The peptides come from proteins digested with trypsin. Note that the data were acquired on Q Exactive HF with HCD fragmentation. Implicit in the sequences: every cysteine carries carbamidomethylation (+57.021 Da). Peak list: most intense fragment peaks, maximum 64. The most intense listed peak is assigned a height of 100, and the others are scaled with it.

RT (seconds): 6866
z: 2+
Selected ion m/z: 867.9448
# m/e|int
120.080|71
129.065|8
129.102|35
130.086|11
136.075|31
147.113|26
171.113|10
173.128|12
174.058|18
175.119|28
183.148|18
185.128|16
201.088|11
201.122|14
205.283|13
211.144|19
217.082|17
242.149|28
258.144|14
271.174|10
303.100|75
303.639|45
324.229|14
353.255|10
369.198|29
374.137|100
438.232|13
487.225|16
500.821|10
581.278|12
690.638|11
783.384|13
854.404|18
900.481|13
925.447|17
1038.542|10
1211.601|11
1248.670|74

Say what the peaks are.
y1 (175.119) | y3 (369.198) | y5 (581.278) | y7 (783.384) | y8 (854.404) | y9 (925.447) | y10 (1038.542) | y12 (1248.670) | b1 (174.058) | b2 (303.100) | b3 (374.137) | b4 (487.225) | internal LP-CO (183.148) | internal AL (185.128) | internal EA (201.088) | internal LP (211.144) | internal LPL (324.229)

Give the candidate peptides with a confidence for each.
[+42.0106]-MEALPLLAATTPDHGR
Conf.: 0.99
Lower-ranked matches: n/a

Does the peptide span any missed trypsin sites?
No.

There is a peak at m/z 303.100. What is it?
m/z 303.100 is due to b2, that is, the first 2 residues (ME), charge 1+.